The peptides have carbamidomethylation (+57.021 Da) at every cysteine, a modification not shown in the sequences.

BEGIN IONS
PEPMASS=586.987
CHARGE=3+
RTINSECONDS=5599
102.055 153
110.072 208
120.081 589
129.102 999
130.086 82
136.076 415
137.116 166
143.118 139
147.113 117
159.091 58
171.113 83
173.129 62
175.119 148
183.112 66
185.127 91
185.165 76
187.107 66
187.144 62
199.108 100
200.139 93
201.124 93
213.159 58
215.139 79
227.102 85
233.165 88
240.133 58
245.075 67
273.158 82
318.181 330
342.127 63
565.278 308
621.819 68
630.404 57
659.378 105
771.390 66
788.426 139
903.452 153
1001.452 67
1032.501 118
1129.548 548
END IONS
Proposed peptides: {"AKGLFLPEDENLREK": "very strong, 99%"}
Elemental formula: C78H127N21O25 | Calculated monoisotopic mass: 1757.9312 Da | Matched intensity: 70% | Measured neutral mass: 1757.939 Da | Residues whose order the peaks leave open: A1-K2, G3-F5, N11-E14
Fragment matches:
129.102: y1-H2O
120.081: b3-H2O^2+
1129.548: y9
318.181: GLF internal
565.278: y9^2+
102.055: immonium E
903.452: y7
143.118: GL-CO internal
788.426: y6
1032.501: y8
147.113: y1
659.378: y5
199.108: PE-CO internal
200.139: b2
227.102: PE internal
171.113: GL internal
130.086: y1-NH3
621.819: y10^2+
245.075: ED internal
183.112: b2-NH3
342.127: PED internal
240.133: b3-NH3

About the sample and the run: Sampled organism(s): Homo sapiens. Conditions of this sample: material: breast tumour tissue (FFPE) spiked with super-SILAC mix. Digestion was done with trypsin. Fragmentation: HCD.